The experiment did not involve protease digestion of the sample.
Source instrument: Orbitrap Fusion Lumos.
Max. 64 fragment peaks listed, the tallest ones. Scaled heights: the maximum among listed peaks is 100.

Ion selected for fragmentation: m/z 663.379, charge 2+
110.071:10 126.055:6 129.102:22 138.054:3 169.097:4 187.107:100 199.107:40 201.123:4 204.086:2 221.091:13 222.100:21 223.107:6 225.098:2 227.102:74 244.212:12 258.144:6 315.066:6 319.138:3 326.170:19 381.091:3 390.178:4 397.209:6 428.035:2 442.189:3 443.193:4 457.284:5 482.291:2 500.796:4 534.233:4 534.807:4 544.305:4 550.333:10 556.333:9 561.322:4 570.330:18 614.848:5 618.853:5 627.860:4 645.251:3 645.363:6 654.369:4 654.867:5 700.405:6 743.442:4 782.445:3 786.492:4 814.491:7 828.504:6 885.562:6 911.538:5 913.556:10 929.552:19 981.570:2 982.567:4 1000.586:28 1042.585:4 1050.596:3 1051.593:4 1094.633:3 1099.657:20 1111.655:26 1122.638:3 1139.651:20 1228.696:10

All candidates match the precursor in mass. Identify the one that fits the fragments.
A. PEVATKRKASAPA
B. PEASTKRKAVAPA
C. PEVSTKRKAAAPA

(A)
How many b and y ions does each candidate match? 21 for A, 11 for B and 16 for C.

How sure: 99%
What each peak is: 169.10 [y2-H2O], 187.11 [y2], 199.11 [a2], 227.10 [b2], 258.14 [y3], 326.17 [b3], 397.21 [b4], 457.28 [internal ATKR], 482.29 [b9-H2O 2+], 500.80 [y10 2+], 534.81 [b10 2+], 544.31 [y6], 550.33 [y11 2+], 561.32 [b11-H2O 2+], 570.33 [b11 2+], 614.85 [y12 2+], 618.85 [b12 2+], 654.37 [p-H2O 2+], 654.87 [p-NH3 2+], 700.41 [y7], 782.45 [b7], 828.50 [y8], 911.54 [y9-H2O], 929.55 [y9], 981.57 [b9], 982.57 [y10-H2O], 1000.59 [y10], 1050.60 [b10-H2O], 1051.59 [b10-NH3], 1099.66 [y11], 1111.66 [a11], 1122.64 [b11-NH3], 1139.65 [b11], 1228.70 [y12]